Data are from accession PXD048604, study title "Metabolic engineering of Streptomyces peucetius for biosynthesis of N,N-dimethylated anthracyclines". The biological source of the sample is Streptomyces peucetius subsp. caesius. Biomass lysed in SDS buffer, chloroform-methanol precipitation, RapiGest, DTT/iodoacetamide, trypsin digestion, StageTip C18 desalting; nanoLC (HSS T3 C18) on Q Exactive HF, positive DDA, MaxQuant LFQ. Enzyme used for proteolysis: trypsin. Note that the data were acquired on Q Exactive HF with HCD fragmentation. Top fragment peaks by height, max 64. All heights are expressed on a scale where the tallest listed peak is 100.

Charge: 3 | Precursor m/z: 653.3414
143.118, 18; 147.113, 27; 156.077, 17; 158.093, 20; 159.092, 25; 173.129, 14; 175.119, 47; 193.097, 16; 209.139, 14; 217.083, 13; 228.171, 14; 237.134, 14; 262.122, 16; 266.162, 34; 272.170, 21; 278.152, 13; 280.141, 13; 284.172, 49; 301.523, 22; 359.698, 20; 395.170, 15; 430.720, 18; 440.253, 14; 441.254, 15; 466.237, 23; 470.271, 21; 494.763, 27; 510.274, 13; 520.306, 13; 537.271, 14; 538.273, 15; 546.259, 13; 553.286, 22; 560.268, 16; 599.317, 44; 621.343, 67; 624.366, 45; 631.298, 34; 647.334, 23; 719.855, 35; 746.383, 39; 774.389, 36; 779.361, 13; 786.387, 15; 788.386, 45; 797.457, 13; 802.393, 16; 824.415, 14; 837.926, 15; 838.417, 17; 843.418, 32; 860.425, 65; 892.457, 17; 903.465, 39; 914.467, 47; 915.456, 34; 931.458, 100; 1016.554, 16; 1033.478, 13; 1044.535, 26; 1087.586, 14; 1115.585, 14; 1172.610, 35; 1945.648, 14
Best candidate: ARIEEFNALAGHEHVHK
Match confidence: firm
Competing matches: none
Elemental formula: C86H132N28O25 | Calculated mass: 1956.9918 Da | Precursor error: +5.4 ppm | Explained intensity: 52% | Backbone bonds with an ion: 12 of 16 | Protein: Adenylosuccinate lyase (purB, A0ABY6I271) | Species: Streptomyces peucetius
Peak assignments: 147.113: y1; 284.172: y2; 520.306: y4; 786.387: y6; 843.418: y7; 914.467: y8; 470.271: b4; 599.317: b5; 746.383: b6; 860.425: b7; 430.720: b7 2+; 931.458: b8; 466.237: b8 2+; 1044.535: b9; 1115.585: b10; 1172.610: b11; 719.855: b13 2+; 788.386: b14 2+; 837.926: b15 2+; 266.162: y2-H2O; 903.465: a8; 1016.554: a9; 1087.586: a10; 647.334: precursor-H2O 3+; 209.139: internal-HV-CO; 237.134: internal-HV; 395.170: internal-AGHE